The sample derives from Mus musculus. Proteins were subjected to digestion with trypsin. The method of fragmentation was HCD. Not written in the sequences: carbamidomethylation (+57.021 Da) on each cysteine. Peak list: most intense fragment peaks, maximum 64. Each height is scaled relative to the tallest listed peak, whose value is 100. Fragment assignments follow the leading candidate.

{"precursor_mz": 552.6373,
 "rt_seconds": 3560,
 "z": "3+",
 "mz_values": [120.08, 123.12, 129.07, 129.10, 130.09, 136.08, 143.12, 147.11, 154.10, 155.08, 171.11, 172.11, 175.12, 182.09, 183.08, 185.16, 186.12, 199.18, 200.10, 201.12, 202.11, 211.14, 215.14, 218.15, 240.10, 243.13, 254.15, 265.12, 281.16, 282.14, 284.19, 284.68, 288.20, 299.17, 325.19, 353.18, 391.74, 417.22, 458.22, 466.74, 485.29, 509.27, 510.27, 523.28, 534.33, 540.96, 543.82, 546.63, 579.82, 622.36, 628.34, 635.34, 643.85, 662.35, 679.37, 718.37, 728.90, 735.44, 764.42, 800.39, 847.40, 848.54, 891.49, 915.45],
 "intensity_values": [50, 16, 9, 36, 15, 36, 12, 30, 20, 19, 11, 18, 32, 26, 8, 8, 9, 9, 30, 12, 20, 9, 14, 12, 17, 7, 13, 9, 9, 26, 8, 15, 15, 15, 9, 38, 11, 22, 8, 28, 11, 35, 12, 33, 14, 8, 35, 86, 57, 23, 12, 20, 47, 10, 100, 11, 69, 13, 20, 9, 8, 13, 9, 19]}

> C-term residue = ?
R, that is, arginine.

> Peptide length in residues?
14 residues in total.

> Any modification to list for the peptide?
No.

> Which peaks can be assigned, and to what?
120.08 [imm(F)]; 143.12 [internal AV-CO]; 171.11 [internal AV]; 172.11 [a2]; 175.12 [y1]; 182.09 [b2-H2O]; 183.08 [b2-NH3]; 200.10 [b2]; 211.14 [internal LP]; 281.16 [b3-H2O]; 282.14 [b3-NH3]; 299.17 [b3]; 353.18 [b4-NH3]; 417.22 [y3]; 458.22 [y7-NH3++]; 466.74 [y7++]; 523.28 [y8++]; 546.63 [precursor-H2O+++]; 579.82 [y9++]; 635.34 [y10-NH3++]; 643.85 [y10++]; 679.37 [y11++]; 728.90 [y12++]; 764.42 [y13++]; 915.45 [y7-NH3]

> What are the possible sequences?
QAVAQILPFRDQNR
Confidence: firm
Close rivals: none in contention

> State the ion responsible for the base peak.
The peak at m/z 679.37 comes from y11++, that is, the last 11 residues (AQILPFRDQNR), charge 2+.

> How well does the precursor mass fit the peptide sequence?
The calculated m/z is 552.6374, so the error is -0.2 ppm.

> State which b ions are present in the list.
b2 and b3.

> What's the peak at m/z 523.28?
m/z 523.28 is due to y8++, that is, the last 8 residues (LPFRDQNR), charge 2+.